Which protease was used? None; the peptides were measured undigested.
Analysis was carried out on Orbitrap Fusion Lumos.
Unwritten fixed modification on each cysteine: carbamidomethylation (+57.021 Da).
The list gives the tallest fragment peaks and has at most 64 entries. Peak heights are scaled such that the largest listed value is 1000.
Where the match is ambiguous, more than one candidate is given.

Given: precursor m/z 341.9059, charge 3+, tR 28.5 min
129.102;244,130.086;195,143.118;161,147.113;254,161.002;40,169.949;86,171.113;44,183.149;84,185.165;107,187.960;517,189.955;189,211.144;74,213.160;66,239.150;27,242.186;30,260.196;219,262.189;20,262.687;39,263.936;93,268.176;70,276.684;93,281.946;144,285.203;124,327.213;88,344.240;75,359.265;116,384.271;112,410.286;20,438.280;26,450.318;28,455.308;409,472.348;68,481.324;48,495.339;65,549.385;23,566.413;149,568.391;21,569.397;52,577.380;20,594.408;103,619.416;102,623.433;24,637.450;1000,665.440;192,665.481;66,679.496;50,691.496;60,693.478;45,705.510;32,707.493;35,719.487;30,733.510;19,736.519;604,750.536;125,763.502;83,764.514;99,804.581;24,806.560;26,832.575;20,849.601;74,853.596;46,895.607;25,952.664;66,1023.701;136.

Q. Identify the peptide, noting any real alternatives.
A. {"AVRKPIVLK": "near certain"}

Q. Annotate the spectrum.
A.
ion	m/z
y1-H2O	129.102
y1-NH3	130.086
a2	143.118
y1	147.113
b2	171.113
y2-H2O	242.186
y2	260.196
b5++	276.684
y5++	285.203
b3	327.213
y3	359.265
int. VRK	384.271
b4-NH3	438.280
b4	455.308
y4	472.348
int. VRKP	481.324
int. RKPI	495.339
y5	569.397
a6	637.450
b6	665.440
a7	736.519
b7	764.514
y7	853.596
y8	952.664
precursor	1023.701

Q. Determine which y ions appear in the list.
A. y1, y2, y3, y4, y5, y7 and y8.

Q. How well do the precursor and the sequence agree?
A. The theoretical value, m/z 341.9061, yields a relative error of -0.6 ppm.

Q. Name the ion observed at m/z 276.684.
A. m/z: 276.684 | Ion: b5++ | Description: the first 5 residues (AVRKP), charge 2+

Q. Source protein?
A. Sororin (CDCA5, Q96FF9), residues 53 to 61.